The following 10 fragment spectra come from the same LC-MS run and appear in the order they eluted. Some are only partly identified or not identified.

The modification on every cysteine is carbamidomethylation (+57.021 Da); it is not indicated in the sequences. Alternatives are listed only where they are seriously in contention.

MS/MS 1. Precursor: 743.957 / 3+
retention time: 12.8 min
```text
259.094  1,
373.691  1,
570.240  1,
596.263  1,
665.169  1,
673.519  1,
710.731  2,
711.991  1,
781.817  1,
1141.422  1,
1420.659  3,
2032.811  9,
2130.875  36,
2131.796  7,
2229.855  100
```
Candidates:
- VPDEEENEES[+79.9663]DNEKETEK (confidence 35%)
- VPDEEENEESDNEKET[+79.9663]EK (confidence 20%)
Peaks accounted for for the leading candidate: 570.240: b5+, 1141.422: y9-H2O+, 781.817: y13-H3PO4++, 2032.811: y17-H3PO4+, 2229.855: precursor+

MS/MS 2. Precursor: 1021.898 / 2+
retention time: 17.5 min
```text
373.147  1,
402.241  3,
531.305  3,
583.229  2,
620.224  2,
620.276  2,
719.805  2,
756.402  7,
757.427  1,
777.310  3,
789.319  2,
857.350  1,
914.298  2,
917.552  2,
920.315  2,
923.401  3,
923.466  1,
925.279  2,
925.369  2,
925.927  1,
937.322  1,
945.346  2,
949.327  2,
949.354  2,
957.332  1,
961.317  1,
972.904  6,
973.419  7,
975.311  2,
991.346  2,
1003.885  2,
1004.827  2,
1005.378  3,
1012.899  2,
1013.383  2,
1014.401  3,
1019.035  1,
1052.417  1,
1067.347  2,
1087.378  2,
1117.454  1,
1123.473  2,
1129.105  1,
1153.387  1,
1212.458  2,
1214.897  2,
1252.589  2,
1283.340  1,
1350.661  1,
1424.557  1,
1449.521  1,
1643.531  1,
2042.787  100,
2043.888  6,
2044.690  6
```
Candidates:
- ESDSAEGDEAES[+79.9663]PEQQVR (confidence 90%)
Share of listed intensity explained: 61%
Bonds covered: 7 of 17
Source protein: DENN domain-containing protein 1A (DENND1A, Q8TEH3)
Peaks accounted for: 402.241: y3+ +QVR, 756.402: y6+ +PEQ, 923.401: y7+ +S[+79.9663], 1123.473: y9+ +AE, 1424.557: y12+ +GDE, 777.310: y13++ +E, 920.315: b9+, 991.346: b10+ +A, 972.904: precursor-H3PO4++, 1012.899: precursor-H2O++, 1013.383: precursor-NH3++, 2042.787: precursor+

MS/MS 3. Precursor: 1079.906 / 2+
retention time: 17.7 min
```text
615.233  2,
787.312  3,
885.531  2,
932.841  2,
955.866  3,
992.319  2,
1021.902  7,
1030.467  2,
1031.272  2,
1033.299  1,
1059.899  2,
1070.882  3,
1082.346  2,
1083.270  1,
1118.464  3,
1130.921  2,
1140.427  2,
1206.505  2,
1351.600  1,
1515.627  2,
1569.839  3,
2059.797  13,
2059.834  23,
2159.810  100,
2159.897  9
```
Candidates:
- GSEGSQS[+79.9663]PGSSVDDAEDDPSR (confidence 20%)
- GSEGSQSPGSS[+79.9663]VDDAEDDPSR (confidence 20%)
- GSEGSQSPGS[+79.9663]SVDDAEDDPSR (confidence 15%)
Peaks accounted for for the leading candidate: 1118.464: y10+, 1140.427: b12+, 1515.627: y15-H3PO4+, 615.233: b7-H3PO4+, 1070.882: precursor-H2O++

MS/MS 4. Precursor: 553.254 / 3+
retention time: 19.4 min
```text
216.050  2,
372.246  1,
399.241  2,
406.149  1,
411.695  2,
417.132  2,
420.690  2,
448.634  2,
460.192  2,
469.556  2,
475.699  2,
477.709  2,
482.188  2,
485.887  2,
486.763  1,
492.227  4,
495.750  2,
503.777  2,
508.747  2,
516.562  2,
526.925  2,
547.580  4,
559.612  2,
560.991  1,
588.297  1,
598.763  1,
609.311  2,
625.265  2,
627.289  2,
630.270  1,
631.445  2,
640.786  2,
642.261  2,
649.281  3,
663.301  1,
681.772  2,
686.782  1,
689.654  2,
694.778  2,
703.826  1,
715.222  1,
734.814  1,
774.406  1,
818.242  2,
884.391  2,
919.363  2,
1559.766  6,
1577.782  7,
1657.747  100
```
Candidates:
- IREY[+79.9663]PERGDTWR (confidence 90%)
Share of listed intensity explained: 61%
Bonds covered: 5 of 11
Source protein: YLP motif-containing protein 1 (YLPM1, P49750)
Peaks accounted for: 508.747: y8++, 630.270: y9++ +Y[+79.9663], 694.778: y10++ +E, 399.241: b3+ +IRE, 642.261: b4+ +Y[+79.9663], 598.763: b9++, 649.281: b10++ +T, 547.580: precursor-NH3+++, 1657.747: precursor+

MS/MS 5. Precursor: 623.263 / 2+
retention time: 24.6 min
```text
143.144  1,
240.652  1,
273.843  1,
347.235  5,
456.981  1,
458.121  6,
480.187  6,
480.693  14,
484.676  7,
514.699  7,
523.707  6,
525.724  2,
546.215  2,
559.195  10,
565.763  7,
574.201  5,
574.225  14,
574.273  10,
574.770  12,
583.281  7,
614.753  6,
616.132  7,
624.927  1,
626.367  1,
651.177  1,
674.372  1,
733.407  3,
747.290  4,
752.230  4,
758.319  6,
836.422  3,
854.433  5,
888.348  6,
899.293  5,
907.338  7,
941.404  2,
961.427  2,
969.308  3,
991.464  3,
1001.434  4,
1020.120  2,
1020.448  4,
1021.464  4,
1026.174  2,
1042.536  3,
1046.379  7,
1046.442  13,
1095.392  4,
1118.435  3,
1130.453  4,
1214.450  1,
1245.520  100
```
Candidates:
- HS[+79.9663]SSGDTFSLK (confidence 65%)
- HSS[+79.9663]SGDTFSLK (confidence 20%)
Source protein: Nephrocystin-3 (NPHP3, Q7Z494)
Peaks accounted for for the leading candidate: 347.235: y3+ +SLK, 854.433: y8+, 651.177: b6+, 752.230: b7+ +T, 899.293: b8+ +F, 836.422: y8-H2O+, 546.215: y10-NH3++, 888.348: b9-H3PO4+, 1001.434: b10-H3PO4+, 574.273: precursor-H3PO4++, 614.753: precursor-NH3++, 1245.520: precursor+, 574.770: precursor-H3PO4++ M+1

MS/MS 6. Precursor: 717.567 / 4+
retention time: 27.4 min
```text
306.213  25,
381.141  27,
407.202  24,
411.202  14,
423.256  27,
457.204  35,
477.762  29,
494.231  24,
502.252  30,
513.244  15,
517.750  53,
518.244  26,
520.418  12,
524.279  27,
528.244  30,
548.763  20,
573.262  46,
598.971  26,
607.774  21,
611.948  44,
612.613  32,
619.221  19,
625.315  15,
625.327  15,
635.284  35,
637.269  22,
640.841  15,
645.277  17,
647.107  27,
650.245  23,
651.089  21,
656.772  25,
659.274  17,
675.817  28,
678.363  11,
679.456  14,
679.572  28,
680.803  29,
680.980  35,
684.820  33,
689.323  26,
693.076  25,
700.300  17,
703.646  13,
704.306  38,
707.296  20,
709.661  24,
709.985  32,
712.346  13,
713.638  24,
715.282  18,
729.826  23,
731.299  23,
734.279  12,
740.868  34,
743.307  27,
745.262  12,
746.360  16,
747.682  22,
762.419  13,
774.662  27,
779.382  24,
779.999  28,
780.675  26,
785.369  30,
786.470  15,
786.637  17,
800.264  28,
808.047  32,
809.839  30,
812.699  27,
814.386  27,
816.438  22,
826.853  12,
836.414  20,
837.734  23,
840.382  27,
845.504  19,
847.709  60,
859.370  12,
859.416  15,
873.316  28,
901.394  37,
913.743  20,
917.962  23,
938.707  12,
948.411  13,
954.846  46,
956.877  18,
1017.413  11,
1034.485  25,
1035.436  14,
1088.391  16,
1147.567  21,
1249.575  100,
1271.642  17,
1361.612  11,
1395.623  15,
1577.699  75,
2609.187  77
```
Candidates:
- EEAS[+79.9663]LLSHSPGTSNQSQPCS[+79.9663]PKPIR (confidence 40%)
- EEASLLSHS[+79.9663]PGTSNQSQPCS[+79.9663]PKPIR (confidence 35%)
- EEASLLS[+79.9663]HSPGTSNQSQPCS[+79.9663]PKPIR (confidence 15%)
Source protein: mRNA (2'-O-methyladenosine-N(6)-)-methyltransferase (PCIF1, Q9H4Z3)
Peaks accounted for for the leading candidate: 1034.485: y8+, 517.750: y8++, 1249.575: y10+ +SQ, 689.323: y11++ +Q, 840.382: y14++ +TSN, 611.948: y16+++ +PG, 635.284: y22++++, 2609.187: y23+ +A, 645.277: b12++, 809.839: b15++ +SNQ, 573.262: y9-NH3++, 680.803: y11-NH3++, 740.868: y13-H3PO4++, 625.315: b6-H3PO4+, 712.346: b7-H3PO4+, 693.076: precursor-H3PO4++++, 457.204: int PGTSN

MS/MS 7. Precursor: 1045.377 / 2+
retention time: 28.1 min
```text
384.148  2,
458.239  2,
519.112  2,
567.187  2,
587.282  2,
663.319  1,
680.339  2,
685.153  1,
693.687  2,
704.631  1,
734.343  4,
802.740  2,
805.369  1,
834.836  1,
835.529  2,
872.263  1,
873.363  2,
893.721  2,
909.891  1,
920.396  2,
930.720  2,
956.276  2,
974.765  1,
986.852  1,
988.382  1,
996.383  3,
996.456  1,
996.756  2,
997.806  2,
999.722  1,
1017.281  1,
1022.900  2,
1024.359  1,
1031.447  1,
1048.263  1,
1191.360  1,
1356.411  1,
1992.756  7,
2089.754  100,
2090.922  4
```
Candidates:
- GAGDT[+79.9663]DEEGEEDAFEDAPR (confidence 90%)
Share of listed intensity explained: 69%
Bonds covered: 5 of 18
Source protein: Formin-2 (FMN2, Q9NZ56)
Peaks accounted for: 458.239: y4+, 587.282: y5+ +E, 734.343: y6+ +F, 805.369: y7+ +A, 920.396: y8+ +D, 1356.411: b13+, 1031.447: y9-H2O+, 384.148: b5-H3PO4+, 996.383: precursor-H3PO4++, 2089.754: precursor+

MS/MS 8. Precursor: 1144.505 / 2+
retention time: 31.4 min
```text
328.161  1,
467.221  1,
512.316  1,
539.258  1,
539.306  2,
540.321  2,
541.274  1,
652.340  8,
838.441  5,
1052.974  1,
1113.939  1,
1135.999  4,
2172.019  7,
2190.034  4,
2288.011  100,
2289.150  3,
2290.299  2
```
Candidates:
- VLQAQGSS[+79.9663]DPEEESVLYSNR (confidence 40%)
- VLQAQGS[+79.9663]SDPEEESVLYSNR (confidence 20%)
Peaks accounted for for the leading candidate: 539.258: y4+, 652.340: y5+ +L, 838.441: y7+ +SV, 540.321: b5+, 512.316: a5+, 1135.999: precursor-NH3++, 2288.011: precursor+

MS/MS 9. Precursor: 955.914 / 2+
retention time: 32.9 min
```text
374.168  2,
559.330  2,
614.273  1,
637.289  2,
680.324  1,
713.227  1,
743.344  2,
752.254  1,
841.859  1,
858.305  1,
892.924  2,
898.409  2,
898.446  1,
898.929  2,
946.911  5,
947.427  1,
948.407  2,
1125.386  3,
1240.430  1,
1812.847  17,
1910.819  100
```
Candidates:
- RT[+79.9663]PSDDEEDNLFAPPK (confidence 35%)
- RTPS[+79.9663]DDEEDNLFAPPK (confidence 25%)
Peaks accounted for for the leading candidate: 559.330: y5+, 752.254: b6+, 1125.386: b9+ +EED, 946.911: precursor-H2O++, 1910.819: precursor+

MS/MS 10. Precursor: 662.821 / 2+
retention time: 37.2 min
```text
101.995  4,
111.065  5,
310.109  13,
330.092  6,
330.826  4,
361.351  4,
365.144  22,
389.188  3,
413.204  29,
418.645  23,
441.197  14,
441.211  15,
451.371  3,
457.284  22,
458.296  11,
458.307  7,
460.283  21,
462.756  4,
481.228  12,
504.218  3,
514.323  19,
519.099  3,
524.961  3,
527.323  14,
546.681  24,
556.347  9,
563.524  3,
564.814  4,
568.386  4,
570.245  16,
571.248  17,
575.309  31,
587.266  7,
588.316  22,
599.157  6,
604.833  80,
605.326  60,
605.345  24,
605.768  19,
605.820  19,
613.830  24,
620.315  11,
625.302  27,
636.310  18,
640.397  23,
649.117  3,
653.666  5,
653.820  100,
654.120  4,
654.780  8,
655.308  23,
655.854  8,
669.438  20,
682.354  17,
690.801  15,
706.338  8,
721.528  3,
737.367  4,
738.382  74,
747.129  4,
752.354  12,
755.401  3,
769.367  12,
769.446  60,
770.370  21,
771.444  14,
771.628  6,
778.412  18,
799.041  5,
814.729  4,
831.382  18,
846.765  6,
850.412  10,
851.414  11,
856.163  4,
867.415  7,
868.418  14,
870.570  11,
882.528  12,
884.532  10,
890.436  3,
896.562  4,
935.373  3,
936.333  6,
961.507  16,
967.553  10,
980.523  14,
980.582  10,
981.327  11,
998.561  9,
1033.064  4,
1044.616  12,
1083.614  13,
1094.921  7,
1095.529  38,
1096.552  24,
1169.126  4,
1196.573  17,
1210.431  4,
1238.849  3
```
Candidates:
- QTDLELS[+79.9663]PLTK (confidence 85%)
- QTDLELSPLT[+79.9663]K (confidence 15%)
Share of listed intensity explained: 32%
Bonds covered: 7 of 10
Source protein: Spindle and kinetochore-associated protein 2 (SKA2, Q8WVK7)
Peaks accounted for for the leading candidate: 458.296: y4+, 625.302: y5+ +S[+79.9663], 738.382: y6+ +L, 867.415: y7+ +E, 980.523: y8+ +L, 1095.529: y9+ +D, 1196.573: y10+ +T, 587.266: b5+, 527.323: y5-H3PO4+, 640.397: y6-H3PO4+, 769.446: y7-H3PO4+, 850.412: y7-NH3+, 882.528: y8-H3PO4+, 441.197: b4-NH3+, 570.245: b5-NH3+, 769.367: b7-H3PO4+, 613.830: precursor-H3PO4++, 653.820: precursor-H2O++

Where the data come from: Taxon: Homo sapiens. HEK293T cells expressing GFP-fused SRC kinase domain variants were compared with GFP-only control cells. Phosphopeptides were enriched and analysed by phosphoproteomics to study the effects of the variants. Conditions of this sample: strain: HEK293T; material: cell lysate; extract: TiO2 phosphopeptide enrichment. Enzyme: trypsin.